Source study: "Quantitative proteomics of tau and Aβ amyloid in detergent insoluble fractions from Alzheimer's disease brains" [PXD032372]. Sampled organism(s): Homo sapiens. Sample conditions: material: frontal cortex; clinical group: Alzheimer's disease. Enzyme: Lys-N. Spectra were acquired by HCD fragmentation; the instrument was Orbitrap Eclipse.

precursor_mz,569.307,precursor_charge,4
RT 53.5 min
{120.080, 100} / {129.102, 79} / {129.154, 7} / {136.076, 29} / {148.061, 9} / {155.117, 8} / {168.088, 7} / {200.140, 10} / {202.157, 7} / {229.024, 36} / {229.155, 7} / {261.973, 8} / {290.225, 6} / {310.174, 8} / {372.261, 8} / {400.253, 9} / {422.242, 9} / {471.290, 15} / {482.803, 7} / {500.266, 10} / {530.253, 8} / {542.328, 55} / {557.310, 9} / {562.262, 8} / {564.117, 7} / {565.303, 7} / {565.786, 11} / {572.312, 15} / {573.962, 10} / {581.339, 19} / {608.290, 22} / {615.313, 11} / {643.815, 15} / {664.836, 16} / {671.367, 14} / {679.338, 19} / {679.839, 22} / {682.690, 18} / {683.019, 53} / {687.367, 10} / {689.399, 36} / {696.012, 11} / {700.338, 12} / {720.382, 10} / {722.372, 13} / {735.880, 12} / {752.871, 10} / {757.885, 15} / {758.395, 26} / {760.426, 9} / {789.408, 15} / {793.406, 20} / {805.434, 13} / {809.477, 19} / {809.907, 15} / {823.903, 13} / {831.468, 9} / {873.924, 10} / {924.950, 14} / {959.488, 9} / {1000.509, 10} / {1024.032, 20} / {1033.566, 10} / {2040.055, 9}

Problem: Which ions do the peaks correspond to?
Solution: 120.080 -> imm. F | 200.140 -> b2 | 229.155 -> y2 | 372.261 -> a4 | 400.253 -> b4 | 471.290 -> b5 | 542.328 -> b6 | 581.339 -> internal PRVVE | 664.836 -> b14^2 | 682.690 -> b20^3 | 689.399 -> b7 | 720.382 -> b21^3 | 722.372 -> y13^2 | 757.885 -> y14^2 | 760.426 -> b8 | 793.406 -> y15^2 | 809.477 -> y7 | 831.468 -> b9 | 1033.566 -> y9

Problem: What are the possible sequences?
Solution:
1. KATVAAFAASEGHSHPRVVELP | 99%

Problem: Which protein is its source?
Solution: Protein lin-7 homolog A (LIN7A, O14910), residues 91 to 112 (not unique: other genes encoding it, 1).

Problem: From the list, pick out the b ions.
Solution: b2, b4, b5, b6, b7, b8, b9, b14, b20 and b21.

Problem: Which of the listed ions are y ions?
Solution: y2, y7, y9, y13, y14 and y15.

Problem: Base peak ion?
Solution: The m/z 120.080 peak is imm. F, meaning the immonium ion of phenylalanine.